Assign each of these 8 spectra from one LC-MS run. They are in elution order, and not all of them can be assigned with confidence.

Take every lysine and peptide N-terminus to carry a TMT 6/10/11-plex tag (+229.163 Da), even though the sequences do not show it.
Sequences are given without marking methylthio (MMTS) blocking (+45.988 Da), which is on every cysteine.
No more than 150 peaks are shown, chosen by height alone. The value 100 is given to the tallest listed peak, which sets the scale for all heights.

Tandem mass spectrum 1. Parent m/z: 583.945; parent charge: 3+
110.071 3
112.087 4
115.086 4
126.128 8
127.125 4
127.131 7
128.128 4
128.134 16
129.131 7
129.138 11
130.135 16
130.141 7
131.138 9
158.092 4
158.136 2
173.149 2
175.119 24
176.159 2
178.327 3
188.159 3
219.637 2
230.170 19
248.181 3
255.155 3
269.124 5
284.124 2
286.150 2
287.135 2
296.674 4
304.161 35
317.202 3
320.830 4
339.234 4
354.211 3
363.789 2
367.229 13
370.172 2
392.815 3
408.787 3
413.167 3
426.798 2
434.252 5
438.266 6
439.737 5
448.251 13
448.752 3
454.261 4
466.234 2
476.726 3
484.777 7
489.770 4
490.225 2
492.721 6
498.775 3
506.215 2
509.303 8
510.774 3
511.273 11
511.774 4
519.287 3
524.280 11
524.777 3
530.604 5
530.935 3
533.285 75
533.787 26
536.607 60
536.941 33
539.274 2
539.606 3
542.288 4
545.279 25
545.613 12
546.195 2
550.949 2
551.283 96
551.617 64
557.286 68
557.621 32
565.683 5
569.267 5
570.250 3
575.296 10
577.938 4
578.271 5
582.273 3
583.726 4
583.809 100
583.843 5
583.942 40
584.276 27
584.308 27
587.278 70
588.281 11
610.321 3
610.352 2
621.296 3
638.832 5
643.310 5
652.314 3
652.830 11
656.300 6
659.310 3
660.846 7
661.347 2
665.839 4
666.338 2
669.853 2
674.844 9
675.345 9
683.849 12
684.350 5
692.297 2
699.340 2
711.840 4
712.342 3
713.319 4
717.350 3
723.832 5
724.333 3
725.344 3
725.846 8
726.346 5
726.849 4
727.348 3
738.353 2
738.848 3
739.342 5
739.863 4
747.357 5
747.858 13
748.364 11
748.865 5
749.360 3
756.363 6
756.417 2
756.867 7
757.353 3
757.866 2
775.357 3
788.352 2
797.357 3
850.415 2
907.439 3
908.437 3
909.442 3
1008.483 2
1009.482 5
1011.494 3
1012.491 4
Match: HAATERTS[Phospho]PGEER
Estimated probability: 0.99
Formula: C65[13C]4H114N22[15N]O28P
Neutral mass: 1748.813 Da
Peak labels: 110.07 immonium H | 112.09 immonium R-NH3 | 126.13 reporter ion | 127.13 reporter ion | 127.13 reporter ion | 128.13 reporter ion | 128.13 reporter ion | 129.13 reporter ion | 129.14 reporter ion | 130.14 reporter ion | 130.14 reporter ion | 131.14 reporter ion | 158.09 y1-NH3 | 175.12 y1 | 219.64 b2++ | 230.17 whole tag | 255.16 b3++ | 284.12 int. PGE | 286.15 y2-H2O | 287.14 y2-NH3 | 296.67 b4-H2O++ | 304.16 y2 | 339.23 a1 | 367.23 b1 | 413.17 int. PGEE | 438.27 b2 | 439.74 b6-NH3++ | 448.25 b6++ | 448.75 b6++ iso1 | 489.77 b7-H2O++ | 490.23 y4 | 498.78 b7++ | 506.22 y8++ | 509.30 b3 | 533.29 b8-H3PO4++ | 533.79 b8-H3PO4++ iso1 | 551.28 precursor-H3PO4+++ | 551.62 precursor-H3PO4+++ iso1 | 569.27 y5-H2O | 570.25 y5-NH3 | 577.94 precursor-H2O+++ | 578.27 precursor-NH3+++ | 582.27 b8++ | 583.94 precursor+++ | 584.28 precursor+++ iso1 | 587.28 y5 | 588.28 y5 iso1 | 610.32 b10-H3PO4++ | 610.35 b4 | 643.31 y12-H3PO4++ | 656.30 y6-H3PO4 | 659.31 b10++ | 674.84 b11-H3PO4++ | 675.35 b11-H3PO4++ iso1 | 692.30 y12++ | 723.83 b11++ | 724.33 b11++ iso1 | 757.35 y7-H3PO4 | 788.35 b12++

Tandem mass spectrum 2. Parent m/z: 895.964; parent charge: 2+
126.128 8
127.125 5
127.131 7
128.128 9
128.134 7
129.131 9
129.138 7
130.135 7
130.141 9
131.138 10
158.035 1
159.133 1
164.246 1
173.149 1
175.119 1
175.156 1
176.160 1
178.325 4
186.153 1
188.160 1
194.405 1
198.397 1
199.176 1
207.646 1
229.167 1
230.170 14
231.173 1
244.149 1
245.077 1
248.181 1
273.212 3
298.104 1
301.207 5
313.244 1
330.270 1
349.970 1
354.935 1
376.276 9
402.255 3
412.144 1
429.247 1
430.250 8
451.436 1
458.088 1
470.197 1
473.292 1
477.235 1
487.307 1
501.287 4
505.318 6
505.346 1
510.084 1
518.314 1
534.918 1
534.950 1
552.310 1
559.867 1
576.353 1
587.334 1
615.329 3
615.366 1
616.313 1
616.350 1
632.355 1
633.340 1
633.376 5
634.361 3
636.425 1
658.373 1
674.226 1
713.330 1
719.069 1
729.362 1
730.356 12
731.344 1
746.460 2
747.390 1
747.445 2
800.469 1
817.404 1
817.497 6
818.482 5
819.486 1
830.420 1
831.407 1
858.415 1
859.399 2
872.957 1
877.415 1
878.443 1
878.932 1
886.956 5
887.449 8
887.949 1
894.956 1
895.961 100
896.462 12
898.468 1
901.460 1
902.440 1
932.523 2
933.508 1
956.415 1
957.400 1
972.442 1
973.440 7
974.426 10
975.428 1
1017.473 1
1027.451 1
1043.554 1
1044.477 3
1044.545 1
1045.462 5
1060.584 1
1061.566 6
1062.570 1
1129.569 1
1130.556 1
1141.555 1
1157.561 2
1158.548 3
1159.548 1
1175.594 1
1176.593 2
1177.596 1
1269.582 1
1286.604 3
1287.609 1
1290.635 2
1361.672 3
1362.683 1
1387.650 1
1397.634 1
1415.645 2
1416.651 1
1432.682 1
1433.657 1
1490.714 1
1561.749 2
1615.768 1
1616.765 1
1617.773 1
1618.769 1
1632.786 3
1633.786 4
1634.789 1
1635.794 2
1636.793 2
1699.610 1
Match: AEANDQ[Deamidated]DAIQEK
Estimated probability: 0.90
Formula: C69[13C]8H125N17[15N]2O29
Neutral mass: 1789.913 Da
Peak labels: 126.13 reporter ion | 127.13 reporter ion | 127.13 reporter ion | 128.13 reporter ion | 128.13 reporter ion | 129.13 reporter ion | 129.14 reporter ion | 130.14 reporter ion | 130.14 reporter ion | 131.14 reporter ion | 230.17 whole tag | 231.17 whole tag iso1 | 245.08 int. DQ[Deamidated] | 273.21 a1 | 301.21 b1 | 376.28 y1 | 402.26 a2 | 430.25 b2 | 473.29 a3 | 487.31 y2-H2O | 501.29 b3 | 505.32 y2 | 587.33 a4 | 615.33 b4 | 615.37 y3-H2O | 616.35 y3-NH3 | 633.38 y3 | 713.33 b5-NH3 | 730.36 b5 | 746.46 y4 | 800.47 y5-NH3 | 817.50 y5 | 831.41 a6 | 859.40 b6 | 886.96 precursor-H2O++ | 887.45 precursor-NH3++ | 887.95 precursor-NH3++ iso1 | 895.96 precursor++ | 896.46 precursor++ iso1 | 932.52 y6 | 956.42 b7-H2O | 957.40 b7-NH3 | 974.43 b7 | 975.43 b7 iso1 | 1017.47 a8 | 1027.45 b8-H2O | 1043.55 y7-H2O | 1044.55 y7-NH3 | 1045.46 b8 | 1061.57 y7 | 1062.57 y7 iso1 | 1130.56 a9 | 1158.55 b9 | 1159.55 b9 iso1 | 1176.59 y8 | 1177.60 y8 iso1 | 1269.58 b10-NH3 | 1286.60 b10 | 1287.61 b10 iso1 | 1290.64 y9 | 1361.67 y10 | 1362.68 y10 iso1 | 1387.65 a11 | 1397.63 b11-H2O | 1415.65 b11 | 1416.65 b11 iso1 | 1490.71 y11

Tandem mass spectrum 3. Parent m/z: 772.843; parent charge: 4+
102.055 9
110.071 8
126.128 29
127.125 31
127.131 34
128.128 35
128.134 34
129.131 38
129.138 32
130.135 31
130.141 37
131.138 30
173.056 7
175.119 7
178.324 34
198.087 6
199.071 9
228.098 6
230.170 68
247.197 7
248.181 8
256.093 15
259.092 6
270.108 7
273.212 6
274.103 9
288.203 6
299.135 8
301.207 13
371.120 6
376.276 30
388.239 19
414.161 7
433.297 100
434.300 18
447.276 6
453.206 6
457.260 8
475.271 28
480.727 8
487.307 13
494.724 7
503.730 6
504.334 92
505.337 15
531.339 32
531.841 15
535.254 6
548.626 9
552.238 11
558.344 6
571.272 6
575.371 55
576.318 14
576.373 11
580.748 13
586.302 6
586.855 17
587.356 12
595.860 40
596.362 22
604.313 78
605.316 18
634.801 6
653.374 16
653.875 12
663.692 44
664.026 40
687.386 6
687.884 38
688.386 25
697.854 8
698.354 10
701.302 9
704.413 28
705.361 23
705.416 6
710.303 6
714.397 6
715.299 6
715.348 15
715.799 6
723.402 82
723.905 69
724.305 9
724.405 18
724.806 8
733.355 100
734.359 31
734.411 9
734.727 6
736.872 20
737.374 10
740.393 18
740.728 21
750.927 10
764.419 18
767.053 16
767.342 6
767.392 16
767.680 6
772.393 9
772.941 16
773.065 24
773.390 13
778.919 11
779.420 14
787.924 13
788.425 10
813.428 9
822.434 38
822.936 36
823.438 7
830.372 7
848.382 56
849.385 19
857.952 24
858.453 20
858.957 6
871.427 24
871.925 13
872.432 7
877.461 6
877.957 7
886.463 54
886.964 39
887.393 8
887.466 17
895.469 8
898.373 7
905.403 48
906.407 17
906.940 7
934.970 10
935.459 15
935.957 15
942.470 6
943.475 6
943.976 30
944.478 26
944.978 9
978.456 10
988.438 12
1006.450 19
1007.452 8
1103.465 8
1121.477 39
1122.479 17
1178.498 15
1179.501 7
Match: ASSEEDGTN[Deamidated]GAS[Phospho]EAS[Phospho]DEKEAAGK
Estimated probability: 0.90
Formula: C110[13C]12H199N28[15N]3O57P2
Neutral mass: 3087.343 Da
Peak labels: 102.06 immonium E | 126.13 reporter ion | 127.13 reporter ion | 127.13 reporter ion | 128.13 reporter ion | 128.13 reporter ion | 129.13 reporter ion | 129.14 reporter ion | 130.14 reporter ion | 130.14 reporter ion | 131.14 reporter ion | 173.06 int. DG | 230.17 whole tag | 256.09 int. DGT-H2O | 259.09 int. EE | 273.21 a1 | 274.10 int. DGT | 301.21 b1 | 376.28 y1 | 388.24 b2 | 433.30 y2 | 434.30 y2 iso1 | 447.28 a3 | 457.26 b3-H2O | 475.27 b3 | 487.31 y3-NH3 | 504.33 y3 | 505.34 y3 iso1 | 531.34 y6++ | 531.84 y6++ iso1 | 558.34 y4-NH3 | 575.37 y4 | 576.32 a4 | 576.37 y4 iso1 | 586.30 b4-H2O | 586.86 y7-H2O++ | 587.36 y7-H2O++ iso1 | 595.86 y7++ | 596.36 y7++ iso1 | 604.31 b4 | 605.32 b4 iso1 | 653.37 y8++ | 653.88 y8++ iso1 | 687.39 y5-NH3 | 687.88 y9-H3PO4++ | 688.39 y9-H3PO4++ iso1 | 704.41 y5 | 705.36 a5 | 705.42 y5 iso1 | 715.35 b5-H2O | 723.40 y10-H3PO4++ | 723.91 y10-H3PO4++ iso1 | 724.41 y10-H3PO4++ iso2 | 733.36 b5 | 734.36 b5 iso1 | 736.87 y9++ | 737.37 y9++ iso1 | 787.92 y11-H3PO4++ | 788.43 y11-H3PO4++ iso1 | 830.37 b6-H2O | 848.38 b6 | 849.39 b6 iso1 | 871.43 y12-H3PO4++ | 871.93 y12-H3PO4++ iso1 | 872.43 y12-H3PO4++ iso2 | 887.39 b7-H2O | 905.40 b7 | 906.41 b7 iso1 | 906.94 y13-H3PO4++ | 935.46 y14-H3PO4++ | 935.96 y14-H3PO4++ iso1 | 978.46 a8 | 988.44 b8-H2O | 1006.45 b8 | 1007.45 b8 iso1 | 1103.47 b9-H2O | 1121.48 b9 | 1122.48 b9 iso1 | 1178.50 b10 | 1179.50 b10 iso1

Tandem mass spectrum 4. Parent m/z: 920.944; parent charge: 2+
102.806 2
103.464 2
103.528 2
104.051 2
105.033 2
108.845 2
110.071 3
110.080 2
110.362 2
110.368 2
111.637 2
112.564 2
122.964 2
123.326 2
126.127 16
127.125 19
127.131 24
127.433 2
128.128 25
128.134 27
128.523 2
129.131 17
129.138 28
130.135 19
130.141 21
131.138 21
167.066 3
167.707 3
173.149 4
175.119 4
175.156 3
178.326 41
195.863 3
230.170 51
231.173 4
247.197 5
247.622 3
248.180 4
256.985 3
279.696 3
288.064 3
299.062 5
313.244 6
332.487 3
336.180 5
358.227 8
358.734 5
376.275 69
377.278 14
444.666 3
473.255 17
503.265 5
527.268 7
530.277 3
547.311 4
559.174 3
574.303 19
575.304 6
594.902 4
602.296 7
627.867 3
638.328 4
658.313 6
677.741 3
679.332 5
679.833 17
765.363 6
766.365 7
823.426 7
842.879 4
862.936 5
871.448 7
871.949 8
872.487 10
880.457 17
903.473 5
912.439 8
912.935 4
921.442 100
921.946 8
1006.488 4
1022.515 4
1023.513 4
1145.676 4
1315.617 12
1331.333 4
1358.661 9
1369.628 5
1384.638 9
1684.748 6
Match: QDEYTRYECK selected as M+2
Estimated probability: 0.99
Formula: C73[13C]8H125N17[15N]2O25S2
Neutral mass: 1839.873 Da (M+2 peak)
Peak labels: 126.13 reporter ion | 127.13 reporter ion | 127.13 reporter ion | 128.13 reporter ion | 128.13 reporter ion | 129.13 reporter ion | 129.14 reporter ion | 130.14 reporter ion | 130.14 reporter ion | 131.14 reporter ion | 230.17 whole tag | 231.17 whole tag iso1 | 358.23 b1 | 376.28 y1 | 377.28 y1 iso1 | 473.26 b2 | 574.30 a3 | 575.30 a3 iso1 | 602.30 b3 | 765.36 b4 | 766.37 b4 iso1 | 1022.52 b6 | 1023.51 b6 iso1

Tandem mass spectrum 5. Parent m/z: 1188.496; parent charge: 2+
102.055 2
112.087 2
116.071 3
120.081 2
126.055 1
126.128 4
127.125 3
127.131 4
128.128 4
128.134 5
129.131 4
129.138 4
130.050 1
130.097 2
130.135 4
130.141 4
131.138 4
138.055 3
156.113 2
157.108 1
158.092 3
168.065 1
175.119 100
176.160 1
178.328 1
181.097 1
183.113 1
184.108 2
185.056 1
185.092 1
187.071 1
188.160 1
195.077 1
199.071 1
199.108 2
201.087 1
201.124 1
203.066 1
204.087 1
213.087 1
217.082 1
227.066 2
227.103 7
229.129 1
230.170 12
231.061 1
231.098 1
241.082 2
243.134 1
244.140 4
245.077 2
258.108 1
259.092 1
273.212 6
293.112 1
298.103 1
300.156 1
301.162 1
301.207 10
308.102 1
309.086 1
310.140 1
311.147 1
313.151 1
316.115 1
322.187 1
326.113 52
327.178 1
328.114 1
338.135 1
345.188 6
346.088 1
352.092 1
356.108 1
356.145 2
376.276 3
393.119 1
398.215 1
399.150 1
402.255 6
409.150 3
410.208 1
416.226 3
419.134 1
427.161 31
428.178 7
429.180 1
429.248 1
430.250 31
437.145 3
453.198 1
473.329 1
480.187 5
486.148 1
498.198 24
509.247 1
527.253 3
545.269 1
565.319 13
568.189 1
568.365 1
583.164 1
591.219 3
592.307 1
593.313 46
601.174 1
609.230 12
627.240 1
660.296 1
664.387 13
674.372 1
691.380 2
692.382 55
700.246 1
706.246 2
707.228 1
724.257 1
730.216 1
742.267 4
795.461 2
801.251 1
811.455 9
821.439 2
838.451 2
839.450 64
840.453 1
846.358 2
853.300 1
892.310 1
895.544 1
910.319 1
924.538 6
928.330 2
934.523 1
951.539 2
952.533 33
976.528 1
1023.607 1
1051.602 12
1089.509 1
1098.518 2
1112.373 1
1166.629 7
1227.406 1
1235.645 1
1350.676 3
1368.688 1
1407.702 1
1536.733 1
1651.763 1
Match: AEYVFIVDS[Phospho]DGEDEATCR selected as M+2
Estimated probability: 0.90
Formula: C94[13C]4H150N22[15N]O39PS2
Neutral mass: 2374.977 Da (M+2 peak)
Peak labels: 102.06 immonium E | 112.09 immonium R-NH3 | 120.08 immonium F | 126.13 reporter ion | 127.13 reporter ion | 127.13 reporter ion | 128.13 reporter ion | 128.13 reporter ion | 129.13 reporter ion | 129.14 reporter ion | 130.14 reporter ion | 130.14 reporter ion | 131.14 reporter ion | 157.11 y1-H2O | 158.09 y1-NH3 | 175.12 y1 | 187.07 int. GE | 201.09 int. EA | 217.08 int. ED-CO | 227.07 int. ED-H2O | 230.17 whole tag | 245.08 int. ED | 273.21 a1 | 293.11 int. EY | 298.10 int. DEA-H2O | 301.21 b1 | 316.12 int. DEA | 402.26 a2 | 410.21 int. YVF | 430.25 b2 | 565.32 a3 | 593.31 b3 | 664.39 a4 | 674.37 b4-H2O | 692.38 b4 | 811.46 a5 | 821.44 b5-H2O | 839.45 b5 | 840.45 b5 iso1 | 924.54 a6 | 934.52 b6-H2O | 952.53 b6 | 1023.61 a7 | 1051.60 b7 | 1166.63 b8 | 1235.65 b9-H3PO4 | 1350.68 b10-H3PO4 | 1407.70 b11-H3PO4 | 1536.73 b12-H3PO4 | 1651.76 b13-H3PO4

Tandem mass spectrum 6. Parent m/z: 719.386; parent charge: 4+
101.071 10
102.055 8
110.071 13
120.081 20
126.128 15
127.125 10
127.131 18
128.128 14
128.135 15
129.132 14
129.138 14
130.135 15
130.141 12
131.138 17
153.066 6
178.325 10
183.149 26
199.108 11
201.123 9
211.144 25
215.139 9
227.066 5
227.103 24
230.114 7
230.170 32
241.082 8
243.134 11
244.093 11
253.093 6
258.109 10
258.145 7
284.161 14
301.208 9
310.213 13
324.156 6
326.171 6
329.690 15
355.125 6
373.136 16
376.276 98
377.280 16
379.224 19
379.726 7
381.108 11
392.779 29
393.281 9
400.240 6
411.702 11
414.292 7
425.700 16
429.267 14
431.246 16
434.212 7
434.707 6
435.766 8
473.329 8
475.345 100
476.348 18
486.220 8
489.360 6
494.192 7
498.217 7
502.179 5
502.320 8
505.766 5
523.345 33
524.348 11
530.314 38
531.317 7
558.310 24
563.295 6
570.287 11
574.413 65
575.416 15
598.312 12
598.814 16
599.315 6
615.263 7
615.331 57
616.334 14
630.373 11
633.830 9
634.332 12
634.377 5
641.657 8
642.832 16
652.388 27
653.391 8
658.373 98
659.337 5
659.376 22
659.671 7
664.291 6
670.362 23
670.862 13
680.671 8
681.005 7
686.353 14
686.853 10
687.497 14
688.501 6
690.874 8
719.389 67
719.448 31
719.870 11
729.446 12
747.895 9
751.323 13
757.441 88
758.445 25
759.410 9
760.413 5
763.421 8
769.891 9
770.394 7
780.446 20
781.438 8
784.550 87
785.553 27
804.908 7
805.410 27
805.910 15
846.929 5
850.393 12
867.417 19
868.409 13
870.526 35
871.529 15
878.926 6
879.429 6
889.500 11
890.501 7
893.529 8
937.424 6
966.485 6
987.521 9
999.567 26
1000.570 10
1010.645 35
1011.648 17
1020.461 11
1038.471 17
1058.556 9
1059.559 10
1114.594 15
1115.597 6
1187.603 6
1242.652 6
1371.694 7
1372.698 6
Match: GGSVQVLEDQELTCQPEPLVVK selected as M+2
Estimated probability: 0.95
Lower-ranked matches: GGSVQVLEDQELTCQ[Deamidated]PEPLVVK selected as M+1 (0.05)
Formula: C119[13C]8H212N28[15N]2O40S2
Neutral mass: 2873.515 Da (M+2 peak)
Peak labels (first sequence): 101.07 immonium Q | 102.06 immonium E | 126.13 reporter ion | 127.13 reporter ion | 127.13 reporter ion | 128.13 reporter ion | 128.14 reporter ion | 129.13 reporter ion | 129.14 reporter ion | 130.14 reporter ion | 130.14 reporter ion | 131.14 reporter ion | 183.15 int. PL-CO | 199.11 int. PE-CO | 211.14 int. PL | 215.14 int. LT | 227.10 int. PE | 230.11 int. QE-CO | 230.17 whole tag | 243.13 int. LE | 244.09 int. DQ | 258.11 int. QE | 310.21 int. PLV | 324.16 int. PEP | 355.13 int. EDQ-H2O | 373.14 int. EDQ | 376.28 y1 | 377.28 y1 iso1 | 392.78 y5++ | 393.28 y5++ iso1 | 431.25 b3 | 475.35 y2 | 476.35 y2 iso1 | 486.22 int. LEDQ | 502.18 int. EDQE | 502.32 a4 | 530.31 b4 | 531.32 b4 iso1 | 574.41 y3 | 575.42 y3 iso1 | 658.37 b5 | 659.38 b5 iso1 | 687.50 y4 | 688.50 y4 iso1 | 729.45 a6 | 757.44 b6 | 758.45 b6 iso1 | 784.55 y5 | 785.55 y5 iso1 | 870.53 b7 | 871.53 b7 iso1 | 999.57 b8 | 1000.57 b8 iso1 | 1010.65 y7 | 1011.65 y7 iso1 | 1058.56 y16++ | 1114.59 b9 | 1115.60 b9 iso1 | 1242.65 b10 | 1371.69 b11 | 1372.70 b11 iso1

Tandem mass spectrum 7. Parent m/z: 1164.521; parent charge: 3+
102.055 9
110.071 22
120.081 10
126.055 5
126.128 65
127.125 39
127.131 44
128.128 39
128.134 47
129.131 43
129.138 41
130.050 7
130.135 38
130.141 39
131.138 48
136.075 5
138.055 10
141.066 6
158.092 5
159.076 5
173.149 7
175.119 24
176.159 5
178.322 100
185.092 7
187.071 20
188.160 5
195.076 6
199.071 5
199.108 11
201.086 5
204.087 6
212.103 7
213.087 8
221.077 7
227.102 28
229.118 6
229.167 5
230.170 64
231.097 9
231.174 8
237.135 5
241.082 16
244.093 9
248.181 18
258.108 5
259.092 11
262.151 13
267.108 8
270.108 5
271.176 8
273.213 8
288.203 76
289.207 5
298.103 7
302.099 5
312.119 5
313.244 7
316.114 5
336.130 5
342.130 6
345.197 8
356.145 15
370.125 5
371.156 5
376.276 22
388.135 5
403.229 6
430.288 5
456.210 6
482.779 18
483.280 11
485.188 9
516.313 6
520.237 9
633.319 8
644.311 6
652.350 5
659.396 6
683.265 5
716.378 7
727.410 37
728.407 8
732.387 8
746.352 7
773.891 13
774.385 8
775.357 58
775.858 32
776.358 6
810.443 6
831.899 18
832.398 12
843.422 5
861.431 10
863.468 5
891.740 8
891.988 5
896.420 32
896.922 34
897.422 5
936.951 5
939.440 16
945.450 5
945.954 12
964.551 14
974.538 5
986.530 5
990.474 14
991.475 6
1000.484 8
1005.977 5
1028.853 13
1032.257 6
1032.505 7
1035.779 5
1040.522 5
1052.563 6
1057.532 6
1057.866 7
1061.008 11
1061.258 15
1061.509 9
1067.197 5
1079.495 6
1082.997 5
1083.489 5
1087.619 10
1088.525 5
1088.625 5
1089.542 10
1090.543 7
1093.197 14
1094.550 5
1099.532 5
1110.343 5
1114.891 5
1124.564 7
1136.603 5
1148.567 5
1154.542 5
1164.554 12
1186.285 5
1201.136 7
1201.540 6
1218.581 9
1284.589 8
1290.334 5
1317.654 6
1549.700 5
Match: DKFDSCSFDLEVHES[Phospho]T[Phospho]GTTPNIDIR selected as M+1
Estimated probability: 0.30
Lower-ranked matches: DKFDSCSFDLEVHESTGT[Phospho]T[Phospho]PNIDIR selected as M+1 (0.25); DKFDSCSFDLEVHES[Phospho]TGTT[Phospho]PNIDIR selected as M+1 (0.25); DKFDSCSFDLEVHEST[Phospho]GTT[Phospho]PNIDIR selected as M+1 (0.15)
Neutral mass: 3490.541 Da (M+1 peak)
Peak labels (first sequence): 102.06 immonium E | 110.07 immonium H | 120.08 immonium F | 126.13 reporter ion | 127.13 reporter ion | 127.13 reporter ion | 128.13 reporter ion | 128.13 reporter ion | 129.13 reporter ion | 129.14 reporter ion | 130.14 reporter ion | 130.14 reporter ion | 131.14 reporter ion | 158.09 y1-NH3 | 175.12 y1 | 230.17 whole tag | 231.17 whole tag iso1 | 271.18 y2-NH3 | 288.20 y2 | 289.21 y2 iso1 | 345.20 b1 | 403.23 y3 | 482.78 b4++ | 483.28 b4++ iso1 | 516.31 y4 | 644.31 b7++ | 727.41 y6 | 728.41 y6 iso1 | 775.36 b9++ | 775.86 b9++ iso1 | 776.36 b9++ iso2 | 810.44 y7-H2O | 831.90 b10++ | 832.40 b10++ iso1 | 896.42 b11++ | 896.92 b11++ iso1 | 897.42 b11++ iso2 | 936.95 b12-H2O++ | 945.95 b12++ | 964.55 b4 | 986.53 y9 | 1005.98 b13-NH3++ | 1549.70 b9

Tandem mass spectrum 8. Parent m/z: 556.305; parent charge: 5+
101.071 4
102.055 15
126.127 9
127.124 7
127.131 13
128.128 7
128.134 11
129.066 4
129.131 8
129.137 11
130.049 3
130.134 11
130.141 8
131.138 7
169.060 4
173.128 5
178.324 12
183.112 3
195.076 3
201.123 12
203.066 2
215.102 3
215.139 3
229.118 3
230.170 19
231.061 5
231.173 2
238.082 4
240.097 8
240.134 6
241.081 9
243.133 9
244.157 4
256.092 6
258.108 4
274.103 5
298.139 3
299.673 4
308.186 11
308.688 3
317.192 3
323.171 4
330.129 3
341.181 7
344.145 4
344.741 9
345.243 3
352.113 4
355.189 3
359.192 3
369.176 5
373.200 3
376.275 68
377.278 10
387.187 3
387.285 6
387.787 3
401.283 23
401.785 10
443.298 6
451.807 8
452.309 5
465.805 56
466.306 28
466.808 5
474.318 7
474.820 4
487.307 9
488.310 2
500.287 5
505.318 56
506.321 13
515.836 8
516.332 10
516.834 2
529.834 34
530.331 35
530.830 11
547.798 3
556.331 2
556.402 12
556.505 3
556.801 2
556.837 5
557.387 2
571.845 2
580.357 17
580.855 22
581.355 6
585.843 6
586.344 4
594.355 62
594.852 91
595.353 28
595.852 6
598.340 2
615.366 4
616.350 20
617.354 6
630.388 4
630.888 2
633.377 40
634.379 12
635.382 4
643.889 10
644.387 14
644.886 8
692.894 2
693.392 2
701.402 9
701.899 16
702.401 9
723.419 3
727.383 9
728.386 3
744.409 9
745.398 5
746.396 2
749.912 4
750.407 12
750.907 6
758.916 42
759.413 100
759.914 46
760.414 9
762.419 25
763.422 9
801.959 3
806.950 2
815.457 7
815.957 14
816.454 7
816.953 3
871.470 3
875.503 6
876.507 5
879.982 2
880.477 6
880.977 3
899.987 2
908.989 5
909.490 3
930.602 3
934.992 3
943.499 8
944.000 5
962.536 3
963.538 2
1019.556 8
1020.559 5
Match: TKLEQQ[Deamidated]VDDLEGSLEQEK
Estimated probability: 0.75
Lower-ranked matches: TKLEQ[Deamidated]QVDDLEGSLEQEK (0.20)
Neutral mass: 2776.489 Da
Peak labels (first sequence): 101.07 immonium Q | 102.06 immonium E | 126.13 reporter ion | 127.12 reporter ion | 127.13 reporter ion | 128.13 reporter ion | 128.13 reporter ion | 129.13 reporter ion | 129.14 reporter ion | 130.13 reporter ion | 130.14 reporter ion | 131.14 reporter ion | 173.13 int. SL-CO | 183.11 int. SL-H2O | 201.12 int. SL | 203.07 int. DD-CO | 215.10 int. VD | 215.14 int. LE-CO | 229.12 int. Q[Deamidated]V | 230.17 whole tag | 231.06 int. DD | 231.17 whole tag iso1 | 240.10 int. EQ-H2O | 243.13 int. LE | 244.16 y2-H2O++ | 256.09 int. EGS-H2O | 258.11 int. EQ | 274.10 int. EGS | 308.19 y3-H2O++ | 308.69 y3-H2O++ iso1 | 317.19 y3++ | 330.13 int. VDD | 344.15 int. Q[Deamidated]VD | 344.74 b2++ | 345.24 b2++ iso1 | 373.20 y4-NH3++ | 376.28 y1 | 377.28 y1 iso1 | 387.19 int. LEGS | 401.28 b3++ | 401.79 b3++ iso1 | 465.81 b4++ | 466.31 b4++ iso1 | 466.81 b4++ iso2 | 487.31 y2-H2O | 488.31 y2-H2O iso1 | 505.32 y2 | 506.32 y2 iso1 | 529.83 b5++ | 530.33 b5++ iso1 | 530.83 b5++ iso2 | 585.84 b6-NH3++ | 586.34 b6-NH3++ iso1 | 594.36 b6++ | 594.85 b6++ iso1 | 595.35 b6++ iso2 | 595.85 b6++ iso3 | 615.37 y3-H2O | 616.35 y3-NH3 | 617.35 y3-NH3 iso1 | 633.38 y3 | 634.38 y3 iso1 | 635.38 y3 iso2 | 643.89 b7++ | 644.39 b7++ iso1 | 644.89 b7++ iso2 | 692.89 b8-NH3++ | 693.39 b8-NH3++ iso1 | 701.40 b8++ | 744.41 y4-H2O | 745.40 y4-NH3 | 746.40 y4-NH3 iso1 | 749.91 b9-H2O++ | 750.41 b9-NH3++ | 750.91 b9-NH3++ iso1 | 758.92 b9++ | 762.42 y4 | 763.42 y4 iso1 | 806.95 b10-NH3++ | 815.46 b10++ | 871.47 b11-NH3++ | 875.50 y5 | 876.51 y5 iso1 | 879.98 b11++ | 930.60 b4 | 943.50 b13-NH3++ | 944.00 b13-NH3++ iso1 | 962.54 y6 | 963.54 y6 iso1 | 1019.56 y7 | 1020.56 y7 iso1

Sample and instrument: The sample derives from Mus musculus. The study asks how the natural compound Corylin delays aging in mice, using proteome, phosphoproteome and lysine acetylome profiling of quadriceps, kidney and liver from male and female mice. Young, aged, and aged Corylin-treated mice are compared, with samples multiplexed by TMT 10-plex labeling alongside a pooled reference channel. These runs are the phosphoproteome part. Experimental condition: strain: C57BL/6J; material: quadriceps muscle; extract: TiO2 phosphopeptide enrichment (acetyl-lysine flow-through); sex: male; mixed groups: young, aged, aged + Corylin, pooled reference. Protease for the digest: trypsin. Mass spectrometer used: Orbitrap Fusion Lumos.